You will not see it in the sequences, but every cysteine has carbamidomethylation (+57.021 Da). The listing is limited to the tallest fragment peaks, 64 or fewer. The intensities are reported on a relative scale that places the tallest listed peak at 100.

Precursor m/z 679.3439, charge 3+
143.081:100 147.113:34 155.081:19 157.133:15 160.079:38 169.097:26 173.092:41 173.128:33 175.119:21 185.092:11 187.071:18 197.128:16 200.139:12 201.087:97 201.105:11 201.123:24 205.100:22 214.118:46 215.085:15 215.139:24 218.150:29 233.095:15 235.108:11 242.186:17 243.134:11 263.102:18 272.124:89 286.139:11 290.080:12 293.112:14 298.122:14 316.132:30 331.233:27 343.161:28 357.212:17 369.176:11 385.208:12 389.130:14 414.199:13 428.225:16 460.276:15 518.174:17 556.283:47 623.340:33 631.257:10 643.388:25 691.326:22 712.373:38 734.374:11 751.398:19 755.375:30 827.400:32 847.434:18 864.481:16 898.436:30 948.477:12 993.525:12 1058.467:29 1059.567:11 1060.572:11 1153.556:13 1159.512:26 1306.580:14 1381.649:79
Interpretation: AAAEAIKPMCELQYELAK
Posterior probability: 99%
Elemental formula: C89H146N22O28S2; Calculated monoisotopic mass: 2035.0118 Da; Backbone bonds with an ion: 15 of 17; Measured neutral mass: 2035.010 Da; Order not fixed by the main ion series: P8-M9
Fragment annotation: b2+ 143.081; y1+ 147.113; y2-H2O+ 200.139; y2-NH3+ 201.123; b3+ 214.118; y2+ 218.150; int AAE 272.124; y3+ 331.233; b4+ 343.161; int AEAI 385.208; int PMC 389.130; b5+ 414.199; y4+ 460.276; int PMCE 518.174; y5+ 623.340; int PMCEL 631.257; y11++ 691.326; y6-NH3+ 734.374; y6+ 751.398; y12++ 755.375; y14++ 847.434; y7+ 864.481; y8+ 993.525; y9+ 1153.556; y11+ 1381.649

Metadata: The digestion used trypsin. Precursors were fragmented using HCD; instrument: Q Exactive.